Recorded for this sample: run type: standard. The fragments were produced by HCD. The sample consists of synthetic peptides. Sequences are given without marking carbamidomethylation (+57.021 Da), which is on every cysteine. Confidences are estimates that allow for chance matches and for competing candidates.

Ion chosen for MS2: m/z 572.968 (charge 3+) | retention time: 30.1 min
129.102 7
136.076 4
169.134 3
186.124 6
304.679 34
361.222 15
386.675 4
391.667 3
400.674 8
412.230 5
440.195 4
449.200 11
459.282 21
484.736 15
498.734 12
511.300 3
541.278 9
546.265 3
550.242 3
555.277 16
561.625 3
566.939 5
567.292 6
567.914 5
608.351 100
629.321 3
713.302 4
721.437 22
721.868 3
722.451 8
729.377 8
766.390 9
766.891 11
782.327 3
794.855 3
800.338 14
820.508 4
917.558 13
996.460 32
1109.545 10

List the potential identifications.
GKGFCYSPVLPVHQK (very strong, 99%)

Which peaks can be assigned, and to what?
129.102 y(1)-H2O, 136.076 imm(Y), 186.124 b(2), 304.679 y(5)^2, 361.222 y(6)^2, 391.667 b(7)-H2O^2, 400.674 b(7)^2, 412.230 y(3), 440.195 b(8)-H2O^2, 449.200 b(8)^2, 459.282 y(8)^2, 498.734 b(9)^2, 511.300 y(4), 550.242 b(5), 555.277 b(10)^2, 567.292 prec-NH3^3, 608.351 y(5), 713.302 b(6), 721.437 y(6), 721.868 b(13)^2, 766.390 y(13)^2, 766.891 y(13)^2 iso1, 782.327 b(7)-H2O, 800.338 b(7), 820.508 y(7), 917.558 y(8), 996.460 b(9), 1109.545 b(10)

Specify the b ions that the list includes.
b2, b5, b6, b7, b8, b9, b10 and b13.